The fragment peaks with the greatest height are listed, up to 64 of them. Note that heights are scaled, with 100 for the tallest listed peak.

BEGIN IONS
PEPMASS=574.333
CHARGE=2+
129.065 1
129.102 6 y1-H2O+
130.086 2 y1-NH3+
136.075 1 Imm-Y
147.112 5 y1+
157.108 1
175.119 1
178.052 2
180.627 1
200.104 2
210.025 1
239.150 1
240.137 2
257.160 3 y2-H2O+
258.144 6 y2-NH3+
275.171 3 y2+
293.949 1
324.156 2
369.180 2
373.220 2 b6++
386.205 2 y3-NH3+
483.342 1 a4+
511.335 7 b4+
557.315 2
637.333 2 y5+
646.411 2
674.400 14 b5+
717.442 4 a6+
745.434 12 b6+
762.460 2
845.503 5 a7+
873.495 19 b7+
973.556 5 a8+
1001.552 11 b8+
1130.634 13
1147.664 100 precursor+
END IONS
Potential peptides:
1) RQLLYAQQK, probability 0.99
PTMs: none
Theoretical neutral mass: 1146.6509 Da
Explained intensity: 86%
Cleavages seen: 5 of 8
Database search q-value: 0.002
Observed mass: 1146.651 Da
Stretches of unproven order: R1-L4

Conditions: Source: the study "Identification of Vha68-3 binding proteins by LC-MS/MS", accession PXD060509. Sample: Drosophila melanogaster. Recorded for this sample: strain: S2 cell line; material: cells; extract: anti-HA immunoprecipitate, in-gel digest. Digest: trypsin. Mass spectrometer: Orbitrap Fusion Lumos. Multiply charged fragments may be listed at their singly charged m/z, since the data were charge-deconvoluted.